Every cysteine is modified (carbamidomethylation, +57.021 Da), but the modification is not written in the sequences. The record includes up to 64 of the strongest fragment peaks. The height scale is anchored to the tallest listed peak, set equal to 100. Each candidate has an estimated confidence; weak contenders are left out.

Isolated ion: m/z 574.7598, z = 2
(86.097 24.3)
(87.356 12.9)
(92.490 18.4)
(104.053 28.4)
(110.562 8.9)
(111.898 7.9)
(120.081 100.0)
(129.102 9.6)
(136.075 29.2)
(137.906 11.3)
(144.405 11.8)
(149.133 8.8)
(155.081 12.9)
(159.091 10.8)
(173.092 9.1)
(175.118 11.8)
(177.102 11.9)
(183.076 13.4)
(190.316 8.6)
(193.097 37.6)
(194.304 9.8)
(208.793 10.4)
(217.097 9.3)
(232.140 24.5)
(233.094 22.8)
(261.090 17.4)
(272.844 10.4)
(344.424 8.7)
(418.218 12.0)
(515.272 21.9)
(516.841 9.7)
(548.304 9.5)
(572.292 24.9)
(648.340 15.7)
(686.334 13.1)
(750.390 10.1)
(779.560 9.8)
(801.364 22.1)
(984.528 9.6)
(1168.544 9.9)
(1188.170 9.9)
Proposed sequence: EAFDNGPWGR [confident, 99%]
PTMs: none
Precursor error: +0.3 ppm
Bond coverage: 7 of 9
Protein's organism: Sparus aurata
Observed mass: 1147.505 Da
Residues the ladder does not order: E1-F3
Marked peaks: 120.081: F immonium | 572.292: y5 | 232.140: y2 | 801.364: y7 | 515.272: y4 | 183.076: b2-H2O | 686.334: y6 | 418.218: y3 | 175.118: y1 | 159.091: W immonium | 173.092: a2

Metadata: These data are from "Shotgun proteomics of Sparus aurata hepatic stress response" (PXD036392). The biological material was derived from Sparus aurata. The sample: material: liver; trial: hypoxia; time: 48 h. Digested with trypsin. The instrument was Q Exactive.